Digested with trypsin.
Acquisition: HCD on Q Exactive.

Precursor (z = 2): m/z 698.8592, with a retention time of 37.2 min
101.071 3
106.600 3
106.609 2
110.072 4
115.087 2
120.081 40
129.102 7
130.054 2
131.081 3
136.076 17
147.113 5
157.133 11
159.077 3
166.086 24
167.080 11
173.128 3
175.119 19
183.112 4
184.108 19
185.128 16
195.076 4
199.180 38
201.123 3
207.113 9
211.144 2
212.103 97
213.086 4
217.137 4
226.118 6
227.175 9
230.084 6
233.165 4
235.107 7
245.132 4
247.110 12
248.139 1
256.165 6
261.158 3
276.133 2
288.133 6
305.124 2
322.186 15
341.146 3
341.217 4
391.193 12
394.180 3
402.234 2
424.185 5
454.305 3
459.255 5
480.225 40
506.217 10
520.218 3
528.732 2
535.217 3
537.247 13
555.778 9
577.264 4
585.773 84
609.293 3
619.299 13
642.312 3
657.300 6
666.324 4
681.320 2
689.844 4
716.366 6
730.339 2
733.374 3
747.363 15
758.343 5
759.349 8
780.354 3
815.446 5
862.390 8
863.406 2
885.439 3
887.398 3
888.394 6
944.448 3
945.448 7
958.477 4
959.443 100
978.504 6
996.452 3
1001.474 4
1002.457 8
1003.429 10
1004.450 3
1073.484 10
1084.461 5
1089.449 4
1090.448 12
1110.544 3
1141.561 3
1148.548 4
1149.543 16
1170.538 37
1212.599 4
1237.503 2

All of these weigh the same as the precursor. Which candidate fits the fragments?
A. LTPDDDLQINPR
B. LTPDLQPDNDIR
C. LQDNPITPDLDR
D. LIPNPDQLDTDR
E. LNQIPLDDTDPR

LIPNPDQLDTDR, option D. b and y ions matched to peaks: 2 for A, 2 for B, 3 for C, 14 for D and 2 for E.

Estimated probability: 0.99
Explained peaks: Q immonium 101.071, y1 175.119, internal-PN-CO 184.108, a2 199.180, internal-IP 211.144, internal-PN 212.103, internal-PD 213.086, b2 227.175, internal-PDQ 341.146, y3 391.193, internal-PNPD 424.185, y8^2 480.225, y4 506.217, y9-NH3^2 528.732, y9^2 537.247, y10-NH3^2 577.264, y10^2 585.773, y5 619.299, y11^2 642.312, y6-NH3 730.339, y6 747.363, y7 862.390, y8 959.443, y9 1073.484, y10 1170.538